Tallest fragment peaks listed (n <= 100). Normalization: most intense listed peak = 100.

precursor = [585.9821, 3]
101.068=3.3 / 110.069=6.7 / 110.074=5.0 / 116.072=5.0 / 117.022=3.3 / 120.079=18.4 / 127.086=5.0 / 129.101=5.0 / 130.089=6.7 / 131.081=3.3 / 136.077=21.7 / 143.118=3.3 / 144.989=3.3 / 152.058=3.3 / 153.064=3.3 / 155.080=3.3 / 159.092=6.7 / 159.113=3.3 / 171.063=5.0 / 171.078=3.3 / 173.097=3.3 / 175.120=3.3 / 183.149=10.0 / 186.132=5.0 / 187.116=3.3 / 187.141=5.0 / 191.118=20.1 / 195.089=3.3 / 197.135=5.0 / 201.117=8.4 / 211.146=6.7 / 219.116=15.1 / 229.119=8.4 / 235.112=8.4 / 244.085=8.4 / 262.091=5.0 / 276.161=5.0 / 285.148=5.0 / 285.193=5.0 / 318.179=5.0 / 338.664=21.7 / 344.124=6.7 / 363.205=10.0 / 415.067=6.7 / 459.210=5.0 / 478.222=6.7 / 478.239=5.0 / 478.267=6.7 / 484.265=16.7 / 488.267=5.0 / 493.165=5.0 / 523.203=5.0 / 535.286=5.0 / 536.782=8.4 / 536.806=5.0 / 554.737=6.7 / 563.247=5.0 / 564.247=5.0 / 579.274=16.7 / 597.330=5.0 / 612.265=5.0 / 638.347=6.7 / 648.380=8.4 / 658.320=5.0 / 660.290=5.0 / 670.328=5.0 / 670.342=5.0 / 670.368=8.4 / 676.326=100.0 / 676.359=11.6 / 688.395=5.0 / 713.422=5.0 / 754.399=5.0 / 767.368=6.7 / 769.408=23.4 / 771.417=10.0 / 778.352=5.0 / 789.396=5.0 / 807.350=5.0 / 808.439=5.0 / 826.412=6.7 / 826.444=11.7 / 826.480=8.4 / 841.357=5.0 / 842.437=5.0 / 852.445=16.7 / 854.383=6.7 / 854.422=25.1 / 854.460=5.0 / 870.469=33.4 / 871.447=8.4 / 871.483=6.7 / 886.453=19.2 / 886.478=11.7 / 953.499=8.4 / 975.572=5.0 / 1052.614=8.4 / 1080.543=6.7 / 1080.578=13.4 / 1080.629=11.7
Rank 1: VGRIEDVTPIPTDSTR
Confidence in the match: near certain
Other contenders: -
Mods: none
Elemental formula: C74H126N22O27
Calculated monoisotopic mass: 1754.9163 Da
Precursor error: +4.7 ppm
Intensity explained: 36%
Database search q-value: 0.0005
Protein's organism: Cannabis sativa
Fragment annotation: 129.101 a2, 173.097 y3-H2O 2+, 175.120 y1, 276.161 y2, 338.664 y6 2+, 363.205 y3, 478.222 y4, 484.265 b9 2+, 535.286 y10-NH3 2+, 579.274 y5, 658.320 y6-H2O, 670.342 b6, 676.326 y6, 769.408 b7, 789.396 y7, 852.445 b8-H2O, 870.469 b8, 886.453 y8, 1080.578 b10

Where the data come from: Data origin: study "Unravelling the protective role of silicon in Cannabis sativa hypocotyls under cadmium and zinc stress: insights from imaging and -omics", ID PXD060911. Source species: Cannabis sativa. The study asks how cadmium and zinc stress affect bast fibre formation in young hemp hypocotyls, and whether silicon protects against them. Plants were grown as control, silicon alone, cadmium, cadmium plus silicon, zinc, and zinc plus silicon, with 4 biological replicates each. Hypocotyl cell wall proteins were extracted in fractions and analysed by proteomics alongside microscopy. Recorded for this sample: material: hypocotyl; treatment: cadmium + silicon. The protein sample was treated with trypsin for digestion. These are CID spectra acquired on TripleTOF 6600.